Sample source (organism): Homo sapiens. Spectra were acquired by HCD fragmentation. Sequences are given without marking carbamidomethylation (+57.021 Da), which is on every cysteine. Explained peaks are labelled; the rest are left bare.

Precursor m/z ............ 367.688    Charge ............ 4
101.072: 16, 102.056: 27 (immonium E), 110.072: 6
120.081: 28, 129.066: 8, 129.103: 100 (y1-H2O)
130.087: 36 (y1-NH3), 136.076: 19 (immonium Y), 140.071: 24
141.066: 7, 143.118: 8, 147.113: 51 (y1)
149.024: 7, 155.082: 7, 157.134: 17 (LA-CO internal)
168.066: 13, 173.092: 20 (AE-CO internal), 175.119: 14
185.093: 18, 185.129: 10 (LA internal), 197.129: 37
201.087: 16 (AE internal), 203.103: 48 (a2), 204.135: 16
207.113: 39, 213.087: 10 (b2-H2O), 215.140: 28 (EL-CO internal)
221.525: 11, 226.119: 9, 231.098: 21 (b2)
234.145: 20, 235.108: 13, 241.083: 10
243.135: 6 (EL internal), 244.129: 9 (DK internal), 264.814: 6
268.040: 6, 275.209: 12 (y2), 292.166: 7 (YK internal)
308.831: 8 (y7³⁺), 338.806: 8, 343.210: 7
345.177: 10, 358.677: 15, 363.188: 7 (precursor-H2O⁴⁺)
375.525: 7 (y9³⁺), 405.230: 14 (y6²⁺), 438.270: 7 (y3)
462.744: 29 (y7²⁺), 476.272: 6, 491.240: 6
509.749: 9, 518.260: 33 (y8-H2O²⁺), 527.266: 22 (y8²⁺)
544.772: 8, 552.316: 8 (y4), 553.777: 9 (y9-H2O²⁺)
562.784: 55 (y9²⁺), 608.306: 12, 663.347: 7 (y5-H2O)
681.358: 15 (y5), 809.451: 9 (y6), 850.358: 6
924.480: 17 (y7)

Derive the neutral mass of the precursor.
1466.723 Da, from (m/z − 1.00728) × 4.

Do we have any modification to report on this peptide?
No, nothing to report.

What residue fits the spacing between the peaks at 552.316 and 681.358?
Gap of 129.042 observed, consistent with residue mass 129.043 for glutamate (E).

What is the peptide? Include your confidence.
TELAEDKENYKK
Confidence: 99%

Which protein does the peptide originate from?
Heat shock protein HSP 90-alpha (HSP90AA1, P07900), residues 425 to 436.

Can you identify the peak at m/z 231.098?
The ion observed at m/z 231.098 is b2. It represents the first 2 residues (TE), charge 1+.

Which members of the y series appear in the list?
y1, y2, y3, y4, y5, y6, y7, y8 and y9.